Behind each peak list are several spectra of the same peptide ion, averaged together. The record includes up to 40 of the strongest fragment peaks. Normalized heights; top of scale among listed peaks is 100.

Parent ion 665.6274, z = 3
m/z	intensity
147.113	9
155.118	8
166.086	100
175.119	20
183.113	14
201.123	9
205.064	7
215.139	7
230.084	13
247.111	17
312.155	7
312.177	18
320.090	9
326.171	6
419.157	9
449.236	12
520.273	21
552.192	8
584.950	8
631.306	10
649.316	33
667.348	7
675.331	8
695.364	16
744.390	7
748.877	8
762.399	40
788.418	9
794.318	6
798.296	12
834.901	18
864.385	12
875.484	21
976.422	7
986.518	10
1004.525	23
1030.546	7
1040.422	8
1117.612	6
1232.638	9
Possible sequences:
  VM[Oxidation]GDY[Phospho]TDIEIIEAHHR (prob. 90%)
  VM[Oxidation]GDYT[Phospho]DIEIIEAHHR (prob. 10%)
These differ only in where the modification sits.
Mods: oxidation on M2 and phosphorylation on Y5
Calculated mass: 1993.8605 Da
Cleavages seen: 13 of 15
Protein's organism: Escherichia coli
Order not fixed by the main ion series: V1-M2, G3-D4
Fragment assignments under the best match:
147.113	9	unassigned
155.118	8	unassigned
166.086	100	unassigned
175.119	20	y1
183.113	14	b2-CH4SO
201.123	9	unassigned
205.064	7	internal-M[Oxidation]G
215.139	7	unassigned
230.084	13	unassigned
247.111	17	b2
312.155	7	unassigned
312.177	18	y2
320.090	9	internal-M[Oxidation]GD
326.171	6	unassigned
419.157	9	b4
449.236	12	y3
520.273	21	y4
552.192	8	unassigned
584.950	8	unassigned
631.306	10	y5-H2O
649.316	33	y5
667.348	7	y11++
675.331	8	unassigned
695.364	16	unassigned
744.390	7	y6-H2O
748.877	8	unassigned
762.399	40	y6
788.418	9	unassigned
794.318	6	unassigned
798.296	12	unassigned
834.901	18	unassigned
864.385	12	unassigned
875.484	21	y7
976.422	7	unassigned
986.518	10	y8-H2O
1004.525	23	y8
1030.546	7	unassigned
1040.422	8	unassigned
1117.612	6	y9
1232.638	9	y10

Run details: Sample: Escherichia coli. The technique used to fragment the peptides was HCD.